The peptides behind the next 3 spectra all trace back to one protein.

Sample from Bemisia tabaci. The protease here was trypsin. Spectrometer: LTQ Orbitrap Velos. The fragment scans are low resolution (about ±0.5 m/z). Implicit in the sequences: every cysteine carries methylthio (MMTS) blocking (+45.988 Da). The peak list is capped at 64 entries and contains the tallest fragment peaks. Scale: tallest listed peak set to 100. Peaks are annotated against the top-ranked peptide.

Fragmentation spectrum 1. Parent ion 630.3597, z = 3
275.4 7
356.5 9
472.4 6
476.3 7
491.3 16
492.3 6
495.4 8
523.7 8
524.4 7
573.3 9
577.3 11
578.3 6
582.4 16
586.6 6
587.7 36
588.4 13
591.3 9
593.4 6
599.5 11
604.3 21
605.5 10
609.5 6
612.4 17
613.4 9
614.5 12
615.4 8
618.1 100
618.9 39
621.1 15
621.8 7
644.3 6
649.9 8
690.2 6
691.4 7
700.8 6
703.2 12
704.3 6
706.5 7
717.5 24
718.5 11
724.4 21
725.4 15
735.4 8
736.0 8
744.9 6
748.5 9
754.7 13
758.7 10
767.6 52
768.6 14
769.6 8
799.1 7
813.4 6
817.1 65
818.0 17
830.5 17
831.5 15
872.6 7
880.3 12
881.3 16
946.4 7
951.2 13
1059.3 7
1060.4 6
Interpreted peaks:
472.4 → y8^2
491.3 → y4
492.3 → y4 13C
587.7 → y15^3
604.3 → y5
605.5 → y5 13C
703.2 → y12^2
717.5 → y6
718.5 → y6 13C
767.6 → y13^2
799.1 → b15-H2O^2
817.1 → y14^2
830.5 → y7
881.3 → y15^2
946.4 → b9
Candidate: GAKVEFQDALLLLSEKK
How sure: 0.99

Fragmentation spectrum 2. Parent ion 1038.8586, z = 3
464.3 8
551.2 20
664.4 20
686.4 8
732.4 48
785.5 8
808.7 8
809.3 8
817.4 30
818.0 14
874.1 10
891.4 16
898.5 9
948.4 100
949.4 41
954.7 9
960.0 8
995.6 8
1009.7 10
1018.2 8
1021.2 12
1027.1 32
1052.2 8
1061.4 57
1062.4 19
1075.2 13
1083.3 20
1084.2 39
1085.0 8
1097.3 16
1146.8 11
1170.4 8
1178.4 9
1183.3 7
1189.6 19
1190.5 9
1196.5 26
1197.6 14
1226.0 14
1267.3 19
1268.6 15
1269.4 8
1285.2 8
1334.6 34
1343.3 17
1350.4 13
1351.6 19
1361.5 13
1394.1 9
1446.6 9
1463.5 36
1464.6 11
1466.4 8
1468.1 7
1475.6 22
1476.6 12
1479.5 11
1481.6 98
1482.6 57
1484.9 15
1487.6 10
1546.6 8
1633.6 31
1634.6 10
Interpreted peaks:
464.3 → y4
551.2 → y5
664.4 → y6
817.4 → y17^2
874.1 → y18^2
891.4 → y8
898.5 → b8
948.4 → y9
949.4 → y9 13C
960.0 → y20^2
1009.7 → y21^2
1027.1 → b21^2
1061.4 → y10
1062.4 → y10 13C
1084.2 → b22^2
1097.3 → b10
1189.6 → y12
1190.5 → y12 13C
1196.5 → b11
1197.6 → b11 13C
1226.0 → b25^2
1267.3 → b12
1343.3 → y27^2
1351.6 → b13-NH3
1361.5 → y14
1394.1 → y28^2
1463.5 → b14-H2O
1464.6 → b14-H2O 13C
1475.6 → y15
1476.6 → y15 13C
1481.6 → b14
1482.6 → b14 13C
1484.9 → b30^2 or y30-H2O^2
1546.6 → y16
1633.6 → y17
1634.6 → y17 13C
Candidate: QVTTPEEIAQVATISANGDGAIGNLISDAMK
How sure: 0.99

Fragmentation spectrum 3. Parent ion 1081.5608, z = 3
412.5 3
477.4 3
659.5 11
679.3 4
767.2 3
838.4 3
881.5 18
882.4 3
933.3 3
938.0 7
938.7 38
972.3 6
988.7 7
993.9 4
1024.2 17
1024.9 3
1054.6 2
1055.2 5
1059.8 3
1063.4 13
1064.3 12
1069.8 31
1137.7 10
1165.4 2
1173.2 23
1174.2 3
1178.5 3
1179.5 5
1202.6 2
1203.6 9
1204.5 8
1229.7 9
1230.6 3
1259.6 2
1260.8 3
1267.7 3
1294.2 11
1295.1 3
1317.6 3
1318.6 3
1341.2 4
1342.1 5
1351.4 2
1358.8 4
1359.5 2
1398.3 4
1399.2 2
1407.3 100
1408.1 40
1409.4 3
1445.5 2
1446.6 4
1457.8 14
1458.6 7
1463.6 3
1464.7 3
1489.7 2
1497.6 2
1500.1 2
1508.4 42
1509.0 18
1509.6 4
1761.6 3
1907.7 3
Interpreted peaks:
477.4 → y4
659.5 → y13^2 or y20^3
679.3 → y6
881.5 → y18^2
938.0 → y19^2
972.3 → y29^3
988.7 → y20^2
1024.2 → y21^2
1137.7 → y23^2
1173.2 → y24^2
1179.5 → b11-NH3
1229.7 → y25^2
1260.8 → y12
1267.7 → b12
1294.2 → y26^2
1358.8 → y27^2
1398.3 → y28-H2O^2
1407.3 → y28^2
1457.8 → y29^2
1489.7 → y15
1508.4 → y30^2
Candidate: QVTTPEEIAQVATISANGDGAIGNLISDAMKK
How sure: 0.99

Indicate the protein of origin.
Heat shock protein 60 (BEMITA_LOCUS8461, A0A7S5HG04).

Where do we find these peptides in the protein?
QVTTPEEIAQVATISANGDGAIGNLISDAMK (159-189), QVTTPEEIAQVATISANGDGAIGNLISDAMKK (159-190), GAKVEFQDALLLLSEKK (232-248).

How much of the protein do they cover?
9%, that is 49 of 576 residues.